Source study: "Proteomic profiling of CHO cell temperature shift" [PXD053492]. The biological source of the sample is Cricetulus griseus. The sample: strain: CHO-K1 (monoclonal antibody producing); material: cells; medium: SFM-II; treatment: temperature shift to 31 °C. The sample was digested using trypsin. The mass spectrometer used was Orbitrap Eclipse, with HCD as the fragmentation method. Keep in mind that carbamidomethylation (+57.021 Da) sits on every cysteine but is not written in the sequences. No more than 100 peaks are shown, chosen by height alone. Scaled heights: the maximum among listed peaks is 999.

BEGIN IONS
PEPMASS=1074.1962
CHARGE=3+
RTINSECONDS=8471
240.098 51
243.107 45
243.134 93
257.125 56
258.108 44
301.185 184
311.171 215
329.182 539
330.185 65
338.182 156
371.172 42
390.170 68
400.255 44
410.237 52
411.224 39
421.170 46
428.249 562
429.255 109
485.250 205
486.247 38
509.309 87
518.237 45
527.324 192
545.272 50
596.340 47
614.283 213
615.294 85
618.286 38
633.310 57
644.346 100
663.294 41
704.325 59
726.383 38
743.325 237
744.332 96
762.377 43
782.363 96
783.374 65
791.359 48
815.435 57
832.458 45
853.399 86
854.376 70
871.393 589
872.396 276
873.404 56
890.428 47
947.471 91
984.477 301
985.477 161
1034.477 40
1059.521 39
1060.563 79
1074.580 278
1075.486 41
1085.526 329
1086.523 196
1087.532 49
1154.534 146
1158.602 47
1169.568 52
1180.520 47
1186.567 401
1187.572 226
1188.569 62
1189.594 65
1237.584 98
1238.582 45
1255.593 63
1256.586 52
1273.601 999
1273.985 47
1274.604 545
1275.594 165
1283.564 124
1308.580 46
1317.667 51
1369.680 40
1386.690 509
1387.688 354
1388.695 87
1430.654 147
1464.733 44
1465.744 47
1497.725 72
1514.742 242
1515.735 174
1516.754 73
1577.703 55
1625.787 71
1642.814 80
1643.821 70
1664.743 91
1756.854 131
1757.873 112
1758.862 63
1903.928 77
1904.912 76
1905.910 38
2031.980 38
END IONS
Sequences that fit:
- NTLVVSFADLEQFNQQLSTTIQEEFYR [99%]
PTMs: none; Theoretical neutral mass: 3219.5724 Da; Matched intensity: 77%; Bonds covered: 21 of 26; Neutral mass: 3219.567 Da
Fragment matches:
240.098,internal-EQ-H2O
243.107,internal-NQ
257.125,internal-QQ
258.108,internal-EQ
301.185,a3
311.171,b3-H2O
329.182,b3
330.185,b3 M+1
338.182,y2
400.255,a4
410.237,b4-H2O
411.224,b4-NH3
421.170,internal-SFAD
428.249,b4
429.255,b4 M+1
485.250,y3
509.309,b5-H2O
518.237,internal-QFNQ
527.324,b5
596.340,b6-H2O
614.283,y4
743.325,y5
744.332,y5 M+1
815.435,b8-NH3
832.458,b8
854.376,y6-NH3
871.393,y6
872.396,y6 M+1
873.404,y6 M+2
947.471,b9
984.477,y7
985.477,y7 M+1
1060.563,b10
1085.526,y8
1086.523,y8 M+1
1087.532,y8 M+2
1186.567,y9
1187.572,y9 M+1
1188.569,y9 M+2
1189.594,b11
1255.593,y10-H2O
1256.586,y10-H2O M+1
1273.601,y10
1274.604,y10 M+1
1317.667,b12
1369.680,y11-NH3
1386.690,y11
1387.688,y11 M+1
1388.695,y11 M+2
1464.733,b13
1465.744,b13 M+1
1497.725,y12-NH3
1514.742,y12
1515.735,y12 M+1
1625.787,y13-NH3
1642.814,y13
1643.821,y13 M+1
1756.854,y14
1903.928,y15
2031.980,y16
Likely interfering peptide: IEIESFFEGEDFSETLTR (2+), giving b2 243.134, y10 1154.534, y11 1283.564, y13 1577.703, y14 1664.743